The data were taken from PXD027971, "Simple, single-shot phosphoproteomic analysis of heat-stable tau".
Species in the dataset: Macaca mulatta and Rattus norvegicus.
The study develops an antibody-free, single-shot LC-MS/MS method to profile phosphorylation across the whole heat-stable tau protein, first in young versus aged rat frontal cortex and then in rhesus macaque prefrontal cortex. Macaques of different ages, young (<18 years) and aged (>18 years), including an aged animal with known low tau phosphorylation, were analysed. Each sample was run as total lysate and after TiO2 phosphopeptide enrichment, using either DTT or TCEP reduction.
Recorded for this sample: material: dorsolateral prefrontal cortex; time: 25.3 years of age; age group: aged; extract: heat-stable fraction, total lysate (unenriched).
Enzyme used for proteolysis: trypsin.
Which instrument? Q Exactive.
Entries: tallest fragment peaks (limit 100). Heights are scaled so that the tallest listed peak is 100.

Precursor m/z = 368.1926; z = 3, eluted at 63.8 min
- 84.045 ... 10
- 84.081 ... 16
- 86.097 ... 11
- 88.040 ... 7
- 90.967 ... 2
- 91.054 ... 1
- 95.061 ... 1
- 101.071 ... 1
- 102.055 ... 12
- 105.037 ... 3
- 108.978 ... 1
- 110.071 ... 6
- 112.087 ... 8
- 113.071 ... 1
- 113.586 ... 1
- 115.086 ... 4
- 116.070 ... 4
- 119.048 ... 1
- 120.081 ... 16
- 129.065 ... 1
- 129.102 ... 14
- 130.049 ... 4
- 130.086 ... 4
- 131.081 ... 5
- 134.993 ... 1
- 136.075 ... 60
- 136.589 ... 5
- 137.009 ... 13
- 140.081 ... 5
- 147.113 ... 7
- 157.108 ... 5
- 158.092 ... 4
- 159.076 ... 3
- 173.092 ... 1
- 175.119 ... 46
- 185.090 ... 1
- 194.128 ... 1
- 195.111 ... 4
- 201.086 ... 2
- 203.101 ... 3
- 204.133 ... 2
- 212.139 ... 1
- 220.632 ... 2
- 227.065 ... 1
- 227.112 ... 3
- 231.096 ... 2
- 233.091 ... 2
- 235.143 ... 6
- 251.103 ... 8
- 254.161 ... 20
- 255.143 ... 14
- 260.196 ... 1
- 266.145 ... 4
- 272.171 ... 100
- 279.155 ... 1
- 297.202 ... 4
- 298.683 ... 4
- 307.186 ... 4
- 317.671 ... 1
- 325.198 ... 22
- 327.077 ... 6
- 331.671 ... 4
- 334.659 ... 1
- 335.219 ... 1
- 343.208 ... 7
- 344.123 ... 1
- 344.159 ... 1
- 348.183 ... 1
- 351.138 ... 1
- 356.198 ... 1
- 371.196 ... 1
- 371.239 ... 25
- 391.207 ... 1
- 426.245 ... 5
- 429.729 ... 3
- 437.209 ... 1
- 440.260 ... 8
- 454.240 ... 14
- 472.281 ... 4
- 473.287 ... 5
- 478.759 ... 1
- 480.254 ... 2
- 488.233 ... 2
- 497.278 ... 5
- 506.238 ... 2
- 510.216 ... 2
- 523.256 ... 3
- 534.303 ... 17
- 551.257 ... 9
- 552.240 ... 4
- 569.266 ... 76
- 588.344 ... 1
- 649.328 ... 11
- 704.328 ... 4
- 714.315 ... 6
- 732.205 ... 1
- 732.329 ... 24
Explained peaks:
m/z 84.05: imm. E-H2O
m/z 88.04: imm. D
m/z 102.06: imm. E
m/z 112.09: imm. R-NH3
m/z 136.08: imm. Y
m/z 136.59: y2++
m/z 157.11: y1-H2O
m/z 158.09: y1-NH3
m/z 173.09: internal AE-CO
m/z 175.12: y1
m/z 201.09: internal AE
m/z 254.16: b2
m/z 255.14: y2-NH3
m/z 272.17: y2
m/z 297.20: a3
m/z 307.19: b3-H2O
m/z 325.20: b3
m/z 371.24: y3
m/z 426.25: a4
m/z 437.21: b4-NH3
m/z 454.24: b4
m/z 534.30: y4
m/z 551.26: b5-H2O
m/z 552.24: b5-NH3
m/z 569.27: b5
m/z 649.33: y5
m/z 714.32: b6-H2O
m/z 732.33: b6
ID: RPAEDYVPR [near certain, 99%]
Mods: none | Chemical formula: C48H75N15O15 | Mass error: -0.7 ppm | Explained intensity: 68% | Bonds covered: 7 of 8 | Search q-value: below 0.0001 | Observed mass: 1101.556 Da | Residues the ladder does not order: R1-P2